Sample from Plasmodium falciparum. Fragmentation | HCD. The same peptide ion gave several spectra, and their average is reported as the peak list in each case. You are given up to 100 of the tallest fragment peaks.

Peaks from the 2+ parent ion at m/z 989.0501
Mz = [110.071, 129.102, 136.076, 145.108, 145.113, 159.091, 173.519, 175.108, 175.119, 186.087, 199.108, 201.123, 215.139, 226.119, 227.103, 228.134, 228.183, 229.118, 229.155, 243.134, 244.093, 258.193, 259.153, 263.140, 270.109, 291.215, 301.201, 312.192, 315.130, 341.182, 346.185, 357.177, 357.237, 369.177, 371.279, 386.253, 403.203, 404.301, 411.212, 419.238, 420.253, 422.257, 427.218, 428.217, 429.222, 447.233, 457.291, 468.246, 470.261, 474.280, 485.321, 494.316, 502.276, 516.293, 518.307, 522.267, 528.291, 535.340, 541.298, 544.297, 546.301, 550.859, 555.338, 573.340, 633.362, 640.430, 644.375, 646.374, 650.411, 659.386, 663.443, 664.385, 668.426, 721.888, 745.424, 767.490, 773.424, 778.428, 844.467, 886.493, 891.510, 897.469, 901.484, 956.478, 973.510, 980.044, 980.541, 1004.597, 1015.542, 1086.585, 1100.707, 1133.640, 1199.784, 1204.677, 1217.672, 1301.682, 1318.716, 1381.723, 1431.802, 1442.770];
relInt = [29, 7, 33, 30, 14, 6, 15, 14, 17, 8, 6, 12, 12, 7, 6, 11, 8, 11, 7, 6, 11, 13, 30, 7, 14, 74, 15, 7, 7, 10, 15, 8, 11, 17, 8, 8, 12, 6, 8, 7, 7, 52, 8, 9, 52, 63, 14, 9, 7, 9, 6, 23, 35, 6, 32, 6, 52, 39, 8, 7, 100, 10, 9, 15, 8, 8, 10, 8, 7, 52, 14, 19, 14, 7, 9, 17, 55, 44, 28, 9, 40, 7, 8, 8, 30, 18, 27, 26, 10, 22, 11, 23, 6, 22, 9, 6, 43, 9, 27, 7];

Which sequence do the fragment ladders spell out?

The precursor ion at m/z 989.0501 carries charge 2+, so its neutral mass is 1976.086 Da.

Beginning at water plus a proton (19.018), read the y ions from the C-terminus:
y1 291.215: +272.197 = K(+144.10)
y2 422.257: +131.042 = M
y3 535.340: +113.083 = L/I
y4 664.385: +129.045 = E
y5 778.428: +114.043 = N
y6 891.510: +113.082 = L/I
y7 1004.597: +113.087 = L/I
y8 1133.640: +129.043 = E
y9 1204.677: +71.037 = A
y10 1318.716: +114.039 = N
y11 1431.802: +113.086 = L/I
Step from the final y ion to the whole peptide (MH+): 545.29 = a stretch that the mass alone does not identify

Reading the b ions from the N-terminus, with a proton (1.007) as the start:
b1 259.153: +258.146 = N with the terminal +144.10
b2 346.185: +87.032 = S
b3 447.233: +101.048 = T
b4 546.301: +99.068 = V
b5 659.386: +113.085 = L/I
b6 773.424: +114.038 = N
b7 844.467: +71.043 = A
b8 973.510: +129.043 = E
b9 1086.585: +113.075 = L/I
b? 1442.770: +356.185 = a stretch that the mass alone does not identify
Mass difference, last b ion to MH+ minus H2O: 516.31 = a stretch that the mass alone does not identify

The matching peptide is [iTRAQ4plex]-NSTVINAEILNELMK[iTRAQ4plex]; 1976.086 Da is its calculated mass. These steps cannot tell L from I.

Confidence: 0.99
What each peak is: 145.108 [whole tag] | 186.087 [int NA] | 201.123 [int TV] | 215.139 [int EI-CO] | 228.134 [int IN] | 243.134 [int EI] | 244.093 [int NE] | 259.153 [b1] | 291.215 [y1] | 315.130 [int NAE] | 346.185 [b2] | 357.177 [int LNE] | 419.238 [a3] | 422.257 [y2] | 428.217 [int INAE] | 429.222 [b3-H2O] | 447.233 [b3] | 470.261 [int EILN] | 518.307 [a4] | 528.291 [b4-H2O] | 535.340 [y3] | 546.301 [b4] | 646.374 [y4-H2O] | 659.386 [b5] | 664.385 [y4] | 745.424 [a6] | 773.424 [b6] | 778.428 [y5] | 844.467 [b7] | 891.510 [y6] | 956.478 [b8-NH3] | 973.510 [b8] | 980.044 [precursor-H2O++] | 980.541 [precursor-NH3++] | 1004.597 [y7] | 1086.585 [b9] | 1133.640 [y8] | 1204.677 [y9] | 1301.682 [y10-NH3] | 1318.716 [y10] | 1431.802 [y11] | 1442.770 [b12]